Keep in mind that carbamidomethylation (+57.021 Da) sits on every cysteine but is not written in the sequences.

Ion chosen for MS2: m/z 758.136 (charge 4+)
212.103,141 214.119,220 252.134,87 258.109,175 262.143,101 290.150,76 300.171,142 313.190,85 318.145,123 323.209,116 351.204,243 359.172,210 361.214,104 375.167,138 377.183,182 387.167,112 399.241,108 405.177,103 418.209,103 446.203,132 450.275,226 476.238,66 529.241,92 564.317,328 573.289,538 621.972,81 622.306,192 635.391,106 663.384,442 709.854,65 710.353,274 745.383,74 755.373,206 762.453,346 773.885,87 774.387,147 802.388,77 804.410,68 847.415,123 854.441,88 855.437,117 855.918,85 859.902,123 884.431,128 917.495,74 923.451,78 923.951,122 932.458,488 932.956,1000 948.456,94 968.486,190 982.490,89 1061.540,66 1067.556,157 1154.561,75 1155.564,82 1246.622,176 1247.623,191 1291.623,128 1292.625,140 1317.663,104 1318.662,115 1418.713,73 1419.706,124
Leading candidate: EAGFPPGVVNVVPGYGATAGGALTHHPDVDK
Estimated probability: 99%
Calculated mass: 3028.5043 Da | Backbone bonds with an ion: 20 of 30 | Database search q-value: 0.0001 | Source protein: Mitochondrial aldehyde dehydrogenase (692889, Q2F5Y9) | Measured neutral mass: 3028.515 Da | Stretches of unproven order: E1-G3, P5-V8, P13-Y15, G20-A22, D30-K31
Peaks accounted for:
212.103,141(unassigned) 214.119,220(unassigned) 252.134,87(int PPG) 258.109,175(b3) 262.143,101(y2) 290.150,76(unassigned) 300.171,142(unassigned) 313.190,85(int VVN) 318.145,123(int PGY) 323.209,116(unassigned) 351.204,243(int PPGV) 359.172,210(unassigned) 361.214,104(y3) 375.167,138(int PGYG) 377.183,182(a4) 387.167,112(b4-H2O) 399.241,108(unassigned) 405.177,103(b4) 418.209,103(unassigned) 446.203,132(int PGYGA) 450.275,226(int PPGVV) 476.238,66(y4) 529.241,92(unassigned) 564.317,328(int PPGVVN) 573.289,538(y5) 621.972,81(y19+++) 622.306,192(unassigned) 635.391,106(unassigned) 663.384,442(unassigned) 709.854,65(y14++) 710.353,274(y6) 745.383,74(y15++) 755.373,206(b8) 762.453,346(unassigned) 773.885,87(y16++) 774.387,147(y16++ iso1) 802.388,77(unassigned) 804.410,68(unassigned) 847.415,123(y7) 854.441,88(b9) 855.437,117(unassigned) 855.918,85(unassigned) 859.902,123(unassigned) 884.431,128(unassigned) 917.495,74(unassigned) 923.451,78(unassigned) 923.951,122(y19-NH3++) 932.458,488(y19++) 932.956,1000(y19++ iso1) 948.456,94(y8) 968.486,190(b10) 982.490,89(unassigned) 1061.540,66(y9) 1067.556,157(b11) 1154.561,75(unassigned) 1155.564,82(unassigned) 1246.622,176(y12) 1247.623,191(y12 iso1) 1291.623,128(unassigned) 1292.625,140(unassigned) 1317.663,104(y13) 1318.662,115(y13 iso1) 1418.713,73(y14) 1419.706,124(y14 iso1)

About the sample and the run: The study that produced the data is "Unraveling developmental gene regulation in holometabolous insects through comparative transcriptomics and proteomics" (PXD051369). The analysed material came from Bombyx mori. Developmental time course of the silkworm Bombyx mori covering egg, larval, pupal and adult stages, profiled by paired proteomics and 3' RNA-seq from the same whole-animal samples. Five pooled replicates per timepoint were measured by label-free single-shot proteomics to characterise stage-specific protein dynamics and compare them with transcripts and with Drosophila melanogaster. Experimental condition: material: whole animal; time: egg, freshly laid (white); stage: egg. Proteins were subjected to digestion with trypsin. The spectra come from Orbitrap Exploris 480, and fragmentation was by HCD.